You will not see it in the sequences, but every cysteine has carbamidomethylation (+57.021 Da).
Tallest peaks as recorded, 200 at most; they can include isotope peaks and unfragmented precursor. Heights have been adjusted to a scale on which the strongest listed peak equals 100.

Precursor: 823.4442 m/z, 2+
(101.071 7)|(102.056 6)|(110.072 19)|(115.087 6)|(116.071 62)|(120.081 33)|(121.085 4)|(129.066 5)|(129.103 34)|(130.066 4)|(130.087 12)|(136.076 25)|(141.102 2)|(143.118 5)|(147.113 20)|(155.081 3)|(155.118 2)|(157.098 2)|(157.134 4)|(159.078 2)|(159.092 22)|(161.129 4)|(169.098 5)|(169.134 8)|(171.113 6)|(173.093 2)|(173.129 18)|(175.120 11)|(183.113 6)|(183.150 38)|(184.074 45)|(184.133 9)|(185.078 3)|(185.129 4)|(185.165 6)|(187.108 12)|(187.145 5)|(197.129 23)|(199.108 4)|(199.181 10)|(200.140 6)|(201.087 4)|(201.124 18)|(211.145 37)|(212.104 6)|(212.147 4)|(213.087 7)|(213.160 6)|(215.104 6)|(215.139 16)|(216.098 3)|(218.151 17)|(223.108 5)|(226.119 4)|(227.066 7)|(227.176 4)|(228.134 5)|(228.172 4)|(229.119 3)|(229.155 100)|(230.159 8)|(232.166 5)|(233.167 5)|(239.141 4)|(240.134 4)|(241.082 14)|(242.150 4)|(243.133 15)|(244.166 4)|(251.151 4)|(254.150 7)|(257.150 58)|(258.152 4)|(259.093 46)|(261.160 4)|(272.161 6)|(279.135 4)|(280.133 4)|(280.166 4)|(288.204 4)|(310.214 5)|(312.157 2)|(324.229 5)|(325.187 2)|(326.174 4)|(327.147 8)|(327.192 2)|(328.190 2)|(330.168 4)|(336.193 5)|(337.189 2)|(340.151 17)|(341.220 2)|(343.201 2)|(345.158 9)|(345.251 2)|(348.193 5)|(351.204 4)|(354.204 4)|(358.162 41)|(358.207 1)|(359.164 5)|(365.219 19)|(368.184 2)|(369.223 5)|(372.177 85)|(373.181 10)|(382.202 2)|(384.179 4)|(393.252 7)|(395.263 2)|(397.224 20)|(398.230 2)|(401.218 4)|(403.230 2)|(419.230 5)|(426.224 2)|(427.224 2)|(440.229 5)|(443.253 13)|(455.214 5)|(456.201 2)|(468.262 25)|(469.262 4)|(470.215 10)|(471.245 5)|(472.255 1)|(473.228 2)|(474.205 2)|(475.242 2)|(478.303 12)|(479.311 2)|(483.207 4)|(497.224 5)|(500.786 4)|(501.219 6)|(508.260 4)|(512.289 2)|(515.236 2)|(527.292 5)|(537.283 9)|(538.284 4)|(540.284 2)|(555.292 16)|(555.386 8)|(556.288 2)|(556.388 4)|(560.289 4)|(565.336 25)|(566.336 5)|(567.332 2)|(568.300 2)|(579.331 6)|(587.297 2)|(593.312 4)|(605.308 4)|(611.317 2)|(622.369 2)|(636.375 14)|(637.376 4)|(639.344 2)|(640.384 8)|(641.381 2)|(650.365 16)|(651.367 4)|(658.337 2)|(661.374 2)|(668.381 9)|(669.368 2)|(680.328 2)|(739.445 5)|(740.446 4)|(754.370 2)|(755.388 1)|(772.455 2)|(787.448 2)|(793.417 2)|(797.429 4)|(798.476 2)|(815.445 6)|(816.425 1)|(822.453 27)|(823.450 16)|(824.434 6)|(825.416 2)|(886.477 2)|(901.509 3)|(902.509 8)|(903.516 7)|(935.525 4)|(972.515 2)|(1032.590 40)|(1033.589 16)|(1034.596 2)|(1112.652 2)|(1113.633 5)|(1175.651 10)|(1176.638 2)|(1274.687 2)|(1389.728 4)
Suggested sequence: IE(me)DVE(me)PIWASLFAK
Certainty: moderate, 75%
Next best: IED(me)VE(me)PIWASLFAK (very weak, 10%)
Protein: Large ribosomal subunit protein P1 (NCU08960, Q7S796); Position in protein: 36-49; Taxon: Neurospora crassa; Measured neutral mass: 1644.874 Da
Fragment ions (best match): y1 147.113, y2 218.151, y3 365.219, y4 478.303, y5 565.336, y6 636.375, y9 1032.590, y10 1175.651, b2 257.150, b3 372.177, b4 471.245, y1-H2O 129.103, y1-NH3 130.087, y2-H2O 200.140, y2-NH3 201.124, y3-NH3 348.193, b2-H2O 239.141, a2 229.155, a4 443.253, precursor++ 823.450, int. ASL-H2O 254.150, int. ASL 272.161, int. WAS-H2O 327.147, int. E(me)PI-H2O 336.193, int. E(me)DV-H2O 340.151, int. WAS 345.158, int. E(me)PI 354.204, int. E(me)DV 358.162, int. PIW 397.224, int. ASLF 419.230, int. DVE(me)P 455.214, int. PIWA 468.262, int. E(me)DVE(me) 501.219, int. E(me)PIW 540.284, int. PIWAS 555.292, int. PIWASL 668.381, Imm-F 120.081, Imm-W 159.092, Imm-F isotope 121.085, a2 isotope 230.159, b2 isotope 258.152, int. E(me)DV isotope 359.164, b3 isotope 373.181, int. PIW isotope 398.230, int. PIWA isotope 469.262, y4 isotope 479.311, y5 isotope 566.336, y6 isotope 637.376, y9 isotope 1033.589, y9 2nd isotope 1034.596

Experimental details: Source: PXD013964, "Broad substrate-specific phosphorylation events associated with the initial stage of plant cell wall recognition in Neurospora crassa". Sampled organism(s): Neurospora crassa. The sample: strain: FGSC 2489; genotype: wild type; medium: Vogel's salts, pre-grown on 2% sucrose; treatment: D-galacturonic acid + L-rhamnose; dose: 1 mM each; time: 2 minute. Digestion was done with trypsin. Data acquired on Q Exactive.